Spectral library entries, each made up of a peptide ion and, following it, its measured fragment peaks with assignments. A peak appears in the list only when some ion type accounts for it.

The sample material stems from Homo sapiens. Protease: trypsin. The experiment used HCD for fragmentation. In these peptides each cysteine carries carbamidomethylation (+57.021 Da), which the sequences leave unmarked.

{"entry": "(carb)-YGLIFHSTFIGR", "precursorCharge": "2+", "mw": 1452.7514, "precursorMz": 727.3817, "mzs": [120.0810, 136.0759, 175.1190, 179.0815, 199.1808, 207.0764, 227.1751, 232.1395, 257.1386, 264.0971, 284.1962, 285.1342, 345.2238, 349.1860, 377.1807, 398.2196, 400.2137, 409.2178, 473.7445, 482.7524, 490.2639, 492.2903, 539.2940, 593.3388, 595.8359, 624.3461, 680.3705, 718.8691, 774.3953, 799.4209, 800.4091, 817.4286, 946.4799, 947.4755, 964.4962, 1077.5823, 1190.6694, 1247.6814], "intensities": [2, 5, 5, 6, 1, 6, 1, 9, 2, 49, 1, 6, 4, 19, 49, 1, 5, 24, 2, 14, 14, 5, 12, 10, 7, 17, 60, 8, 2, 2, 4, 64, 4, 5, 100, 35, 2, 6], "ann": ["imm. F", "imm. Y", "y1", "a1", "internal LI-CO", "b1", "internal LI", "y2", "internal FH-CO", "b2", "internal GLI", "internal FH", "y3", "a3", "b3", "internal IFH", "y7-H2O²⁺", "y7²⁺", "y8-H2O²⁺", "y8²⁺", "b4", "y4", "y9²⁺", "y5", "y10²⁺", "y11²⁺", "y6", "prec-NH3²⁺", "b6", "y7-H2O", "y7-NH3", "y7", "y8-H2O", "y8-NH3", "y8", "y9", "y10", "y11"]}
Match confidence: 0.99

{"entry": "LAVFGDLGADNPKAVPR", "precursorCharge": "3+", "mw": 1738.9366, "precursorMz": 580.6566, "mzs": [120.0823, 143.1194, 157.1353, 171.1146, 175.1211, 185.1305, 200.1417, 201.1267, 202.0842, 205.0991, 219.1515, 229.1205, 230.0796, 242.1519, 247.1462, 255.1482, 272.1746, 284.2000, 286.1415, 304.1668, 318.1850, 320.1279, 343.1647, 371.2443, 419.1969, 433.2110, 442.2831, 512.7869, 519.2812, 569.3301, 626.8414, 655.3536, 667.4310, 728.8882, 778.4228, 778.9254, 781.4791, 813.9349, 896.5062, 967.5422, 1024.5636], "intensities": [30, 6, 41, 4, 14, 100, 8, 6, 5, 2, 31, 2, 15, 4, 13, 4, 37, 33, 3, 4, 4, 15, 17, 13, 4, 4, 15, 16, 3, 16, 9, 47, 20, 46, 19, 23, 15, 9, 10, 5, 15], "ann": ["imm. F", "internal AV-CO", "a2", "internal AV", "y1", "b2", "internal KA", "internal DL-CO", "internal DN-CO", "internal FG", "internal VF-CO", "internal DL", "internal DN", "internal LGA", "internal VF", "y2-NH3", "y2", "b3", "internal GDL", "internal VFG", "internal AVF", "internal FGD", "internal GDLG", "y3", "internal VFGD", "internal FGDL", "y4", "y10²⁺", "y15³⁺", "y11²⁺", "y12²⁺", "y13²⁺", "y6", "y14²⁺", "y15²⁺", "y15²⁺+i", "y7", "y16²⁺", "y8", "y9", "y10"]}
Match confidence: 0.99

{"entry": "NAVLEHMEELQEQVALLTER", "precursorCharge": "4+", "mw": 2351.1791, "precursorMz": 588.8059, "mzs": [101.0717, 102.0557, 110.0720, 143.1185, 157.1343, 158.0930, 171.1134, 175.1197, 185.1295, 186.0879, 199.1815, 227.1762, 228.1352, 230.1150, 240.0988, 242.1509, 258.1094, 284.1978, 285.1570, 304.1620, 368.1585, 371.1935, 386.1667, 388.1845, 405.2115, 518.2959, 527.2433, 575.2703, 583.7811, 631.3796, 647.8110, 664.3383, 702.4171, 703.8180, 712.3329, 776.3602, 795.3846, 801.4858, 924.4301, 929.5374, 1053.4714, 1058.5848, 1166.5575, 1294.6088, 1423.6588], "intensities": [34, 21, 7, 6, 15, 42, 6, 17, 9, 38, 8, 4, 3, 4, 26, 12, 30, 3, 34, 5, 5, 6, 8, 5, 36, 61, 13, 4, 12, 69, 15, 4, 100, 4, 13, 4, 4, 37, 13, 7, 50, 5, 26, 14, 6], "ann": ["imm. Q", "imm. E", "imm. H", "internal AV-CO", "internal AL-CO", "a2", "internal AV", "y1", "internal AL", "b2", "internal LL-CO", "internal LL", "internal QV", "internal QE-CO", "internal QE-H2O", "internal LQ", "internal QE", "internal AVL", "b3", "y2", "internal QEQ-H2O", "internal ELQ", "internal QEQ", "y3-NH3", "y3", "y4", "b9²⁺", "b10-NH3²⁺", "b10²⁺", "y5", "b11²⁺", "b6", "y6", "b12-NH3²⁺", "b12²⁺", "b13²⁺", "b7", "y7", "b8", "y8", "b9", "y9", "b10", "b11", "b12"]}
Match confidence: 0.99